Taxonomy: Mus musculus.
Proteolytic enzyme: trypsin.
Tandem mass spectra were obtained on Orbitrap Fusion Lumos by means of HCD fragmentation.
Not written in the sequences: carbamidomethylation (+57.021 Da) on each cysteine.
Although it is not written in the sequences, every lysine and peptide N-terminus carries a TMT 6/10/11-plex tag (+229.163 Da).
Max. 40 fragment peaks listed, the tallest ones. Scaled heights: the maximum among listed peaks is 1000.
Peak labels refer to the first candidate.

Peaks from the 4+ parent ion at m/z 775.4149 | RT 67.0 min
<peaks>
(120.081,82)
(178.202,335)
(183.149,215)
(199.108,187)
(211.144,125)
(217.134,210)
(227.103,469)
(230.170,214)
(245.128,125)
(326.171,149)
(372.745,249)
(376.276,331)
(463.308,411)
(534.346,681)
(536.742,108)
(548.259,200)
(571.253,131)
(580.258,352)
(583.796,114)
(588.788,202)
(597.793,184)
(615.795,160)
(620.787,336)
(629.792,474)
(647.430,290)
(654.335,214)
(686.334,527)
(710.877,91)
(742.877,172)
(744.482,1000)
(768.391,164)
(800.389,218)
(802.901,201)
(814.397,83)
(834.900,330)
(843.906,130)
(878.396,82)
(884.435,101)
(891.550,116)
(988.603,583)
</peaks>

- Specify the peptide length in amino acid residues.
  The peptide is 25 residues long.

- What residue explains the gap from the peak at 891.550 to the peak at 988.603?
  The gap equals 97.053 and corresponds to proline (P), which has a residue mass of 97.053.

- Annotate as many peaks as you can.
  120.081 -> imm(F), 183.149 -> int(PL-CO), 199.108 -> int(PE-CO), 211.144 -> int(PL), 217.134 -> int(PF-CO), 227.103 -> int(PE), 230.170 -> cleaved tag, 245.128 -> int(PF), 326.171 -> int(VPE), 372.745 -> y5++, 376.276 -> y1, 463.308 -> y2, 534.346 -> y3, 536.742 -> b8++, 571.253 -> b9-H2O++, 580.258 -> b9++, 620.787 -> b10-H2O++, 629.792 -> b10++, 647.430 -> y4, 686.334 -> b11++, 742.877 -> b12++, 744.482 -> y5, 800.389 -> b13++, 814.397 -> b6-CH4SO, 834.900 -> b14-H2O++, 843.906 -> b14++, 878.396 -> b6, 884.435 -> b15-H2O++, 891.550 -> y6, 988.603 -> y7

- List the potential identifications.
  AM(ox)M(ox)PGEHGSVLIDSVPEVPFPLASK - 99%

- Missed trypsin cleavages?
  Missed cleavages: none.

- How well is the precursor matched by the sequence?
  From the calculated m/z, 775.4131, an error of +2.3 ppm follows.